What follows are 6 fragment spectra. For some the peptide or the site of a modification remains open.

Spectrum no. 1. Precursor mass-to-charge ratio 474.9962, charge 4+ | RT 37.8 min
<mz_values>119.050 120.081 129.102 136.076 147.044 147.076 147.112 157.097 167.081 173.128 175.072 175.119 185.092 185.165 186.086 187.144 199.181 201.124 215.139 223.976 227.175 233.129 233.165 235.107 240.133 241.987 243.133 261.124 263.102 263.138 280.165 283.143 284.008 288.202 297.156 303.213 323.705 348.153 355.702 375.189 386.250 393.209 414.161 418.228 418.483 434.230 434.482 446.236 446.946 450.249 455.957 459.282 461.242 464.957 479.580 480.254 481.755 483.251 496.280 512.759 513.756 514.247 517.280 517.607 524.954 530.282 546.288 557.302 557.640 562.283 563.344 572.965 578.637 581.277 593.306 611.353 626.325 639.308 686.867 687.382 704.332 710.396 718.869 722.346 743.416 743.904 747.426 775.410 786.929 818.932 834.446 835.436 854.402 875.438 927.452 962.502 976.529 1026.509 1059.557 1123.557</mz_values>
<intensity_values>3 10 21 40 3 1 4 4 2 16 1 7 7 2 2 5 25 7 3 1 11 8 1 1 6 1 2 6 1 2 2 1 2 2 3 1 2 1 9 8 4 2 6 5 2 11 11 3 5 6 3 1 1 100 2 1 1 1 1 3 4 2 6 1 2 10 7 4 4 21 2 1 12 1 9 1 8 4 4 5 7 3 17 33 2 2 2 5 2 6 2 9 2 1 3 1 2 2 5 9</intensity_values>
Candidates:
1. YPSLGQKPGGSDFLM[Oxidation]KR, 99%
Calculated mass: 1895.9564 Da | Precursor mass error: -0.4 ppm | Share of listed intensity explained: 42% | Observed mass: 1895.956 Da
Fragment assignments: immonium F = 120.081; immonium Y = 136.076; y1 = 175.119; a2 = 233.129; b2 = 261.124; y2 = 303.213; y5-64^2 = 323.705; b3 = 348.153; y5^2 = 355.702; y10^3 = 375.189; y3-64 = 386.250; internal PGGSD = 414.161; y16^4 = 434.230; y16^4+i = 434.482; y3 = 450.249; b4 = 461.242; y13^3 = 479.580; y9-64^2 = 481.755; y9^2 = 513.756; y14^3 = 517.280; y10-64^2 = 530.282; y15^3 = 546.288; y10^2 = 562.283; y16^3 = 578.637; internal PSLGQK = 611.353; y11^2 = 626.325; y13-64^2 = 686.867; y5 = 710.396; y13^2 = 718.869; y14-64^2 = 743.416; y14^2 = 775.410; y15-64^2 = 786.929; y15^2 = 818.932; y9-64 = 962.502; y9 = 1026.509; y10-64 = 1059.557; y10 = 1123.557

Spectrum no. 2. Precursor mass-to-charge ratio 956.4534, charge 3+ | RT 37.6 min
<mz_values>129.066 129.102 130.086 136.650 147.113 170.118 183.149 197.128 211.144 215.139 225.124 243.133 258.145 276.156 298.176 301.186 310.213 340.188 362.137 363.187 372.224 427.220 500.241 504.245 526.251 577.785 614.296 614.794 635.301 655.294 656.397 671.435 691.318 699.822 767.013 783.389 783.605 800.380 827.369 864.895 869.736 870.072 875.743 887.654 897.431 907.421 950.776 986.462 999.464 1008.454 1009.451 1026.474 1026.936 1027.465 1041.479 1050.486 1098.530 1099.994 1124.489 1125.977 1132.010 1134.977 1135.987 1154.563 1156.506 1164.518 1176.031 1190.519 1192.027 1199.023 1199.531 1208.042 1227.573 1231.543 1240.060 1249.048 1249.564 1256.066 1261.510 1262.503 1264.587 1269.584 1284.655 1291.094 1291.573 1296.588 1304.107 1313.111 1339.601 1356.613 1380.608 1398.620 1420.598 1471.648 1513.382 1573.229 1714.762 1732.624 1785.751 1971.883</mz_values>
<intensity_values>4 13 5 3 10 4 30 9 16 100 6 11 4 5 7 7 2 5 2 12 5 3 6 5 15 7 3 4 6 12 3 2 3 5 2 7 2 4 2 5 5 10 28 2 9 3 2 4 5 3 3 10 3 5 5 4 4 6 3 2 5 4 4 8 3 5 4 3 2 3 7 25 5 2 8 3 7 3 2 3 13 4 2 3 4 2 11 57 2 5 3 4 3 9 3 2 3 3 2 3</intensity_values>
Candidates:
1. EIPLSETERGEVEEDKENKEYSEK, 99%
Calculated mass: 2866.3356 Da | Precursor mass error: +1.0 ppm | Share of listed intensity explained: 66% | Observed mass: 2866.338 Da
Fragment assignments: y1-18 = 129.102; y1-17 = 130.086; y1 = 147.113; internal IP-28 = 183.149; internal IP = 211.144; a2 = 215.139; b2-18 = 225.124; b2 = 243.133; y2-18 = 258.145; y2 = 276.156; internal PLS = 298.176; b3 = 340.188; y3 = 363.187; internal PLSE = 427.220; y4 = 526.251; y9^2 = 577.785; y10^2 = 635.301; y5 = 655.294; y11^2 = 699.822; y6 = 783.389; y22^3 = 875.743; y7 = 897.431; parent-17^3 = 950.776; y8-18 = 1008.454; y8-17 = 1009.451; y8 = 1026.474; y9 = 1154.563; y19^2 = 1164.518; y20-17^2 = 1199.531; y20^2 = 1208.042; y21-17^2 = 1256.066; y21^2 = 1264.587; y10 = 1269.584; b22^2 = 1296.588; y22-18^2 = 1304.107; y22^2 = 1313.111

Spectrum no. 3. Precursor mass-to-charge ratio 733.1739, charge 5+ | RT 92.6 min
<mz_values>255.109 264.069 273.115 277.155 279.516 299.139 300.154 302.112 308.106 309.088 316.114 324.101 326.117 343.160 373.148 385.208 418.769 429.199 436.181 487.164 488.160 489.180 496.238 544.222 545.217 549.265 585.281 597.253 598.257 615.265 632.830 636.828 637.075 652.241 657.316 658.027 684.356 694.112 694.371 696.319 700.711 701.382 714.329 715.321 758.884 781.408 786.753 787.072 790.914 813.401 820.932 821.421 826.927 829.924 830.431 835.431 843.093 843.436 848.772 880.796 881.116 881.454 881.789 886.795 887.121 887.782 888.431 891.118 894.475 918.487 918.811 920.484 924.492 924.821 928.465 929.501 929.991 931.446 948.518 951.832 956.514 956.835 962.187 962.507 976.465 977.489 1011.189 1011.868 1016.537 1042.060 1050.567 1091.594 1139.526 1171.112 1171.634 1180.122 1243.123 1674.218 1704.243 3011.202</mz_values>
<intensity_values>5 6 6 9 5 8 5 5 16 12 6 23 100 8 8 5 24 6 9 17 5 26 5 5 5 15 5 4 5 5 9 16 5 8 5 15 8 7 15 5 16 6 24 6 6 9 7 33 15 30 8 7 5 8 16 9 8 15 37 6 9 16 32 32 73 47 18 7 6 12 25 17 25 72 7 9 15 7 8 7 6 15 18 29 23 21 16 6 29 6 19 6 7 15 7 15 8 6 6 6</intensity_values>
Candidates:
1. DNIGSQYLLNWC[Carbamidomethyl]VQIAKGMNYLEDRRLVHR, 90%
Calculated mass: 3660.8406 Da | Precursor mass error: -2.0 ppm | Share of listed intensity explained: 23% | Observed mass: 3660.833 Da
Fragment assignments: y6^3 = 279.516; b3 = 343.160; y6^2 = 418.769; b6-18 = 597.253; b6-17 = 598.257; b6 = 615.265; y19^3 = 786.753; y13-18^2 = 820.932; y13-17^2 = 821.421; y13^2 = 829.924; y20^3 = 848.772; y21^3 = 886.795; y15-18^2 = 920.484; y22^3 = 924.492; y22^3+i = 924.821; y15^2 = 929.501; y23^3 = 962.187; y24^3 = 1016.537; y19-17^2 = 1171.112

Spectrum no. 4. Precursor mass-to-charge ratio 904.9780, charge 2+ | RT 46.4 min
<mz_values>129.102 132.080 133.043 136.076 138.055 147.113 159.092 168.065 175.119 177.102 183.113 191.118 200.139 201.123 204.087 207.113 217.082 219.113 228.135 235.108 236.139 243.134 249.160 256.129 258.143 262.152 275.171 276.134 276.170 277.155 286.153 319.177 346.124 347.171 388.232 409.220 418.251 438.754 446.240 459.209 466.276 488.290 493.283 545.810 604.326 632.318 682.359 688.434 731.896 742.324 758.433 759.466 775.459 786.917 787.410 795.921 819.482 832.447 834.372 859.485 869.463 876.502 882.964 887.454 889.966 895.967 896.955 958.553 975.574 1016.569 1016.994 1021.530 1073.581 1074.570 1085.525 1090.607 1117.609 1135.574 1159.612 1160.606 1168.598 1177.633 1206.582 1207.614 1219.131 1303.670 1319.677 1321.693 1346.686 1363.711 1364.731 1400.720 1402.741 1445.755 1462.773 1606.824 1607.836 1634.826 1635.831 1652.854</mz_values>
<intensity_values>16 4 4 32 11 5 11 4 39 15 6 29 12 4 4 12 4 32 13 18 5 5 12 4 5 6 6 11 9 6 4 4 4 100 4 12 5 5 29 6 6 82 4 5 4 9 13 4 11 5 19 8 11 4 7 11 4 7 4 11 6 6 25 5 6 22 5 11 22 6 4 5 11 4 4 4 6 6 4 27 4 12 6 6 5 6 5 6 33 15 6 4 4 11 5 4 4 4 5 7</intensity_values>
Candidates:
1. AFQVWSDVTPLRFSR, 99%
Calculated mass: 1807.9370 Da | Precursor mass error: +2.5 ppm | Share of listed intensity explained: 68% | Observed mass: 1807.941 Da
Fragment assignments: immonium W = 159.092; y1 = 175.119; internal VT-18 = 183.113; a2 = 191.118; internal QV-28 = 200.139; internal VT = 201.123; internal FS-28 = 207.113; b2 = 219.113; internal QV = 228.135; internal FS = 235.108; y2 = 262.152; internal FQ = 276.134; internal VW = 286.153; a3 = 319.177; b3 = 347.171; y3 = 409.220; y7^2 = 438.754; b4 = 446.240; y8^2 = 488.290; y9^2 = 545.810; a5 = 604.326; b5 = 632.318; y11^2 = 682.359; y12^2 = 731.896; y6-17 = 758.433; y6 = 775.459; y13-18^2 = 786.917; y13-17^2 = 787.410; y13^2 = 795.921; b7 = 834.372; y7-17 = 859.485; y14^2 = 869.463; y7 = 876.502; parent-18^2 = 895.967; y8-17 = 958.553; y8 = 975.574; y9-17 = 1073.581; y9 = 1090.607; y10-18 = 1159.612; y10-17 = 1160.606; y10 = 1177.633; y11-17 = 1346.686; y11 = 1363.711; b12 = 1400.720; y12-17 = 1445.755; y12 = 1462.773; b14 = 1634.826; b14+i = 1635.831

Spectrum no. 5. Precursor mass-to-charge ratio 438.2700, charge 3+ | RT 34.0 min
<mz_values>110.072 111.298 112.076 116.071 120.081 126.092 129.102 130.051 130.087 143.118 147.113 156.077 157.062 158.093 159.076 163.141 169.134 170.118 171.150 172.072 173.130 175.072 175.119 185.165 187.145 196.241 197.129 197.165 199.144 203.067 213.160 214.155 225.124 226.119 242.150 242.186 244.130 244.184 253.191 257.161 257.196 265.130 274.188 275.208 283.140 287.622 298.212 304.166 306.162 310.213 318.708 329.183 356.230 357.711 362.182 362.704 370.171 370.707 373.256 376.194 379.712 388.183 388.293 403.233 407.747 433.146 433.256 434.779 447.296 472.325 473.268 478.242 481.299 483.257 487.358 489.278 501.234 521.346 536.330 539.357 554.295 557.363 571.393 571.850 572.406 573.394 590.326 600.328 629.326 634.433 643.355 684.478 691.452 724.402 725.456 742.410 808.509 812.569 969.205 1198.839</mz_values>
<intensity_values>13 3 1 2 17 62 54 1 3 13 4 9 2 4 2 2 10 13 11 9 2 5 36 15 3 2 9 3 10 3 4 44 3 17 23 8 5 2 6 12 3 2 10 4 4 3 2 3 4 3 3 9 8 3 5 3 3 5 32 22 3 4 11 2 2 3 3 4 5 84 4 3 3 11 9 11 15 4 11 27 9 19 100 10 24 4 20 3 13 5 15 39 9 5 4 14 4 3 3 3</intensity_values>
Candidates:
1. [Acetyl]-KASGDKIVVVVR, 99%
Calculated mass: 1311.7874 Da | Precursor mass error: +0.6 ppm | Share of listed intensity explained: 50% | Observed mass: 1311.788 Da
Fragment assignments: a1 = 143.118; y1-17 = 158.093; internal AS = 159.076; internal VV-28 = 171.150; y1 = 175.119; internal IV-28 = 185.165; internal VV = 199.144; internal IV = 213.160; a2 = 214.155; b2-17 = 225.124; b2 = 242.150; internal KI = 242.186; internal DK = 244.130; y2-17 = 257.161; y2 = 274.188; internal VVV = 298.212; b6-18^2 = 306.162; b3 = 329.183; y3-17 = 356.230; b7-18^2 = 362.704; y3 = 373.256; internal SGDK = 388.183; y4 = 472.325; b5 = 501.234; y10^2 = 536.330; y5 = 571.393; y11^2 = 571.850; b6 = 629.326; y6 = 684.478; b7-18 = 724.402; b7 = 742.410; y7 = 812.569

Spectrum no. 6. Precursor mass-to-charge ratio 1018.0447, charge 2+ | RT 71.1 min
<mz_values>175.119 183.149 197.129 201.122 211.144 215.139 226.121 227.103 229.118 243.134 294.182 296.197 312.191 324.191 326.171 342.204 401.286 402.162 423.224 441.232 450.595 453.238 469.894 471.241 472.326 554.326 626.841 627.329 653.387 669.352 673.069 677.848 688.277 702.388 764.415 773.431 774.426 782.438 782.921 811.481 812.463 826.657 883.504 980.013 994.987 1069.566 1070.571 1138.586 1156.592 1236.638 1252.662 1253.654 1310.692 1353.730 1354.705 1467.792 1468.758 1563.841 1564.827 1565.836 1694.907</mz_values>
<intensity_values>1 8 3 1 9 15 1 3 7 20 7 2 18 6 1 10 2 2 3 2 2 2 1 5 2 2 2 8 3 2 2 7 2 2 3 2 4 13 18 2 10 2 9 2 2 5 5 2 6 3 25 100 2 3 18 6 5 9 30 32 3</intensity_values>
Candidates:
1. ELVEPLTPSGEAPN[Deamidated]QALLR, 55%
2. ELVEPLTPSGEAPNQ[Deamidated]ALLR, 35%
The site of the modification is ambiguous.
Observed mass: 2034.075 Da
Fragment assignments (top candidate): y1 = 175.119; internal PL-28 = 183.149; internal VE-28 = 201.122; internal PL = 211.144; a2 = 215.139; internal EP = 227.103; internal VE = 229.118; b2 = 243.134; internal PLT-18 = 294.182; internal PLT = 312.191; b3-18 = 324.191; internal VEP = 326.171; b3 = 342.204; y3 = 401.286; internal EPLT = 441.232; b4-18 = 453.238; b4 = 471.241; y4 = 472.326; y12^2 = 627.329; y13^2 = 677.848; b7-18 = 764.415; b7 = 782.438; y15^2 = 782.921; y7 = 812.463; y8 = 883.504; y10 = 1069.566; y10+i = 1070.571; y11-18 = 1138.586; y11 = 1156.592; y12-17 = 1236.638; y12 = 1253.654; y13 = 1354.705; y14 = 1467.792; y15 = 1564.827; y15+i = 1565.836

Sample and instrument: The specimen is from Homo sapiens. The proteins were cleaved with trypsin. How were the ions fragmented? By HCD.